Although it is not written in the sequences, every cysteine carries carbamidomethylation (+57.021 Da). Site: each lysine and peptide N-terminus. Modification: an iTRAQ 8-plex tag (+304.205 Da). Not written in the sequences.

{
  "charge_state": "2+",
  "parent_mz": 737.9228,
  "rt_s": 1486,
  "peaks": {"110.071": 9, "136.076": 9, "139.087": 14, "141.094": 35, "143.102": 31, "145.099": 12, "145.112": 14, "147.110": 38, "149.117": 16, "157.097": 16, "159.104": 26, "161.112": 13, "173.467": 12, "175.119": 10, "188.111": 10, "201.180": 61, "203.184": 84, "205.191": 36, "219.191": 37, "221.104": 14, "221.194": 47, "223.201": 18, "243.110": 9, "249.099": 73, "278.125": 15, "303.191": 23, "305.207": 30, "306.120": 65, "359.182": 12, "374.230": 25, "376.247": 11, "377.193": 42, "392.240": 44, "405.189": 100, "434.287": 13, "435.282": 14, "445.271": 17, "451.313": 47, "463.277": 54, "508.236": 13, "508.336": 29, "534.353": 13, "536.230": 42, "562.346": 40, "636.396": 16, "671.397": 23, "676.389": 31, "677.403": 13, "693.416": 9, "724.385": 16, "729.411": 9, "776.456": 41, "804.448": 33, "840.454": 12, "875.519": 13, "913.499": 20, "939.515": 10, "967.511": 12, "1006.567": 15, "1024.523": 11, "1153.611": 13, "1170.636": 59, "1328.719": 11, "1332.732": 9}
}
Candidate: SAVNQYGK (confidence 99%)
Modified residues: only the fixed ones; Elemental formula: C51[13C]14H107N17[15N]2O19; Calculated mass: 1473.8401 Da; Share of listed intensity explained: 26%; Backbone bonds with an ion: 7 of 7; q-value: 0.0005; Measured neutral mass: 1473.831 Da; Specificity: one end was not made by the enzyme; Residues whose order the peaks leave open: none
Annotated peaks:
mz,ion
136.08,immonium Y
392.24,b1
434.29,y1-NH3
435.28,a2
445.27,b2-H2O
451.31,y1
463.28,b2
508.34,y2
534.35,a3
562.35,b3
671.40,y3
676.39,b4
729.41,parent-NH3++
804.45,b5
913.50,y5
939.52,a6
967.51,b6
1024.52,b7

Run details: The material is from Sus scrofa domesticus. Conditions of this sample: run type: fraction series; strain: Duroc x Landrace x Large White crossbred; material: longissimus dorsi skeletal muscle; multiplexed diets: control (1.31% lysine), lysine deficiency (0.83% lysine), lysine rescue, pooled reference; fraction: 12. Protease for the digest: trypsin. Which instrument and fragmentation? Orbitrap Fusion and HCD.